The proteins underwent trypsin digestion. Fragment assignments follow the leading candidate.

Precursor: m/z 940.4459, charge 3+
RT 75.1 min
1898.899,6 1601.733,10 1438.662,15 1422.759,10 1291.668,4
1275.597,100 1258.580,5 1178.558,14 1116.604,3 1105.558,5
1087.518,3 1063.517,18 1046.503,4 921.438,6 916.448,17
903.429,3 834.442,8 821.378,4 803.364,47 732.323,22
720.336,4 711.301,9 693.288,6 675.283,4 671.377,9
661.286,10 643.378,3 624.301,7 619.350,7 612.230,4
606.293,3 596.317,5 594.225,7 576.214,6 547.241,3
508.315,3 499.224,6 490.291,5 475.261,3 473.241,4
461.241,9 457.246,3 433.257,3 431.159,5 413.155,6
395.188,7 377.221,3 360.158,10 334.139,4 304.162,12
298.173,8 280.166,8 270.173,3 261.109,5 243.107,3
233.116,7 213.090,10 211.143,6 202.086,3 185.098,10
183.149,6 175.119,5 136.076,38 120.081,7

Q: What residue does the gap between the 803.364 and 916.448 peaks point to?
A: The difference is 113.084, which corresponds to leucine or isoleucine (L/I), residue mass 113.084.

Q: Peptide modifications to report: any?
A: No, none.

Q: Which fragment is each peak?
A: {"y1": 175.119, "y2": 304.162, "y5": 661.286, "y6": 732.323, "y7": 803.364, "y8": 916.448, "y9": 1063.517, "y11": 1275.597, "y12": 1438.662, "y13": 1601.733, "y16": 1898.899, "b5": 612.230, "b6": 711.301, "b8": 921.438, "y11-17": 1258.580, "b4-18": 431.159, "b5-18": 594.225, "b6-18": 693.288, "b8-18": 903.429, "b10-18": 1087.518, "internal PL-28": 183.149, "internal PL": 211.143, "internal NQ": 243.107, "internal PDF": 360.158, "internal TYVP": 461.241, "internal PDFI": 473.241, "internal PLPSI": 508.315, "internal PSIYY": 624.301, "internal PLPSIY": 671.377, "imm(F)": 120.081, "imm(Y)": 136.076}

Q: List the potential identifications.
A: EMSTYVPLPSIYYPDFIAANQDER
Posterior probability: 0.99

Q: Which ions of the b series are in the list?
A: b5, b6 and b8.

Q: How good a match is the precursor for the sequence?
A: Referenced to the computed m/z of 940.4459, the error is 0.0 ppm.

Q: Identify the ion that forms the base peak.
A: At m/z 1275.597: y11, corresponding to the last 11 residues (PDFIAANQDER), charge 1+.